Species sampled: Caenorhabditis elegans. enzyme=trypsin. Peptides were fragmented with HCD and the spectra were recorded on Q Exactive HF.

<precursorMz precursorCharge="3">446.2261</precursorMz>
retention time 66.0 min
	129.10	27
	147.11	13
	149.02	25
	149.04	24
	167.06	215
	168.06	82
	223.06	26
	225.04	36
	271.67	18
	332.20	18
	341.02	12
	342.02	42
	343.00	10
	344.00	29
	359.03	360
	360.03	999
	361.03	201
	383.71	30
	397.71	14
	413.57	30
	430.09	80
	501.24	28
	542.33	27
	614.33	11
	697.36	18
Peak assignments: 129.10 y1-H2O, 147.11 y1, 271.67 y5^2+, 332.20 y3, 397.71 b7-H3PO4^2+, 413.57 p-H3PO4^3+, 501.24 b4, 542.33 y5, 614.33 b5, 697.36 b6-H3PO4
Assignment: SREQLT[Phospho]PLGQK
Certainty: 0.90
Modified residues: phosphorylation on T6
Elemental formula: C53H94N17O21P
Precursor error: +1.3 ppm
Intensity explained: 9%
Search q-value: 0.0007
Protein match: Moesin/ezrin/radixin homolog 1 (frm-1, G5EEG8)
Taxon: Caenorhabditis elegans
Observed mass: 1335.656 Da
Order not fixed by the main ion series: S1-Q4, P7-L8, G9-Q10